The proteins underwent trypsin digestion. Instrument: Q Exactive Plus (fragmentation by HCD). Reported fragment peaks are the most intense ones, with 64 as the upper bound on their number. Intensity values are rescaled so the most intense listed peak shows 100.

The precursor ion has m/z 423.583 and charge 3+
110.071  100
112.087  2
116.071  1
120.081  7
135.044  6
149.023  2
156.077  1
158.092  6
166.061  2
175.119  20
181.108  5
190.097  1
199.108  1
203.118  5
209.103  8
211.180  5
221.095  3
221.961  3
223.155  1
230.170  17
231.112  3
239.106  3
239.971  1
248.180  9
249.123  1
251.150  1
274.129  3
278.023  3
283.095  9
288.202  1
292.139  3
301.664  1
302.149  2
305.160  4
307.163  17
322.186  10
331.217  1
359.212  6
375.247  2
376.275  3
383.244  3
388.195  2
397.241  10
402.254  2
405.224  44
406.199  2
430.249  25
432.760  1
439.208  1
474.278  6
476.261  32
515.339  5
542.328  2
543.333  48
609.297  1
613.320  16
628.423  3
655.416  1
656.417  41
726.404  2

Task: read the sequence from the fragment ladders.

Precursor m/z 423.583 at 3+ works out to 1267.727 Da neutral mass.

y ladder, read from the C-terminal end, beginning with water plus a proton (19.018):
y1 175.119: +156.101 = R
y2 322.186: +147.067 = F
y3 405.224: +83.038 = T(-18.01)
y4 476.261: +71.037 = A
y5 613.320: +137.059 = H
y6 726.404: +113.084 = L/I
Beyond the last y ion, up to the whole peptide (MH+): 542.33 = an unresolved gap

b ladder, starting at 1.007 for a proton, read from the N-terminus:
b1 359.212: +358.205 = E with the terminal +229.16
b2 430.249: +71.037 = A
b3 543.333: +113.084 = L/I
b4 656.417: +113.084 = L/I

We match the spectrum to (tmt)-EALLHAT(-h2o)FR, calculated mass 1267.724 Da. The steps do not tell L from I, so the letters chosen there are not shown by the ladders.

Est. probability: 90%
Fragment annotation: 110.071 imm. H, 112.087 imm. R-NH3, 120.081 imm. F, 158.092 y1-NH3, 175.119 y1, 181.108 internal-HA-CO, 203.118 y3++, 209.103 internal-HA, 223.155 internal-LH-CO, 230.170 cleaved tag, 231.112 internal-T(-h2o)F, 251.150 internal-LH, 274.129 internal-HAT(-h2o)-H2O, 292.139 internal-HAT(-h2o), 302.149 internal-AT(-h2o)F, 305.160 y2-NH3, 307.163 y5++, 322.186 y2, 331.217 a1, 359.212 b1, 388.195 y3-NH3, 397.241 b5++, 402.254 a2, 405.224 y3, 430.249 b2, 432.760 b6++, 439.208 internal-HAT(-h2o)F, 474.278 b7++, 476.261 y4, 515.339 a3, 543.333 b3, 613.320 y5, 628.423 a4, 656.417 b4, 726.404 y6